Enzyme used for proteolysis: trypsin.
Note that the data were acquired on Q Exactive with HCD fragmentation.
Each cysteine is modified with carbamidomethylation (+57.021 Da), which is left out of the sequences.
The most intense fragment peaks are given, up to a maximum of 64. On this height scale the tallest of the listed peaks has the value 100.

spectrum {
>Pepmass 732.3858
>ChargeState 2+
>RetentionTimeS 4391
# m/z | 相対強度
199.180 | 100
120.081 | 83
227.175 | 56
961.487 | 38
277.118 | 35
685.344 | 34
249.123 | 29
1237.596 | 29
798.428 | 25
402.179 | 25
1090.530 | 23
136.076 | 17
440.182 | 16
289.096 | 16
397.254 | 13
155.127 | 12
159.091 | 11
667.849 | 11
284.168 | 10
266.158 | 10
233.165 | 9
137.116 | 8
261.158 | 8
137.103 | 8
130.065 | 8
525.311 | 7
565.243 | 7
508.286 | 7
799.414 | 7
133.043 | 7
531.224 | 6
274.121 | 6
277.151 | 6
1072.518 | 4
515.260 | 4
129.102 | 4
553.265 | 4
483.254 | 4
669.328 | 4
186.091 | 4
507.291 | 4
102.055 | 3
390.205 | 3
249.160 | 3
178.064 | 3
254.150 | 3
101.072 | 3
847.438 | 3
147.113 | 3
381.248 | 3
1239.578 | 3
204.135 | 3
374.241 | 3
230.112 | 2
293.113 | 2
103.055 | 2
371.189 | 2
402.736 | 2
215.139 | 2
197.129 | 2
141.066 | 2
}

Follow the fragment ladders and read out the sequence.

A neutral mass of 1462.757 Da follows from the precursor at m/z 732.3858 with charge 2+.

The y series goes from the C-terminus, and its starting value is water plus a proton (19.018):
y1 155.127: +136.109 = K(+8.01)
y2 284.168: +129.041 = E
y3 397.254: +113.086 = L/I
y4 525.311: +128.057 = Q
y5 685.344: +160.033 = C(+57.02)
y6 798.428: +113.084 = L/I
y7 961.487: +163.059 = Y
y8 1090.530: +129.043 = E
y9 1237.596: +147.066 = F
Intact peptide (MH+) less the final y ion: 226.17 = a gap consistent with L/I + L/I

In the b series, reading runs from the N-terminus and begins at a proton (1.007):
b2 227.175: +226.168 = a gap consistent with L/I + L/I
b3 374.241: +147.066 = F

Reading, N- to C-terminus: {226.168}FEYLCQLEK(+8) (unresolved stretches are given as masses). I and L are not distinguished.

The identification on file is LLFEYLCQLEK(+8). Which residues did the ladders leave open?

- LL: calculated 226.168, observed 226.168
Calculated mass 1462.762 Da; observed 1462.757 Da.

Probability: 0.99
Explained peaks:
- y1, 155.127
- y2, 284.168
- y3, 397.254
- y4, 525.311
- y5, 685.344
- y6, 798.428
- y7, 961.487
- y8, 1090.530
- y9, 1237.596
- b2, 227.175
- b3, 374.241
- y1-H2O, 137.116
- y2-H2O, 266.158
- y4-NH3, 508.286
- y8-H2O, 1072.518
- a2, 199.180
- internal LF-CO, 233.165
- internal FE-CO, 249.123
- internal LF, 261.158
- internal LC, 274.121
- internal FE, 277.118
- internal CQ, 289.096
- internal EY, 293.113
- internal QLE, 371.189
- internal LCQ, 402.179
- internal FEY, 440.182
- internal LCQL, 515.260
- internal CQLE, 531.224
- internal LFEY, 553.265
- internal YLCQ, 565.243
- Q immonium, 101.072
- E immonium, 102.055
- F immonium, 120.081
- C(cam) immonium, 133.043
- Y immonium, 136.076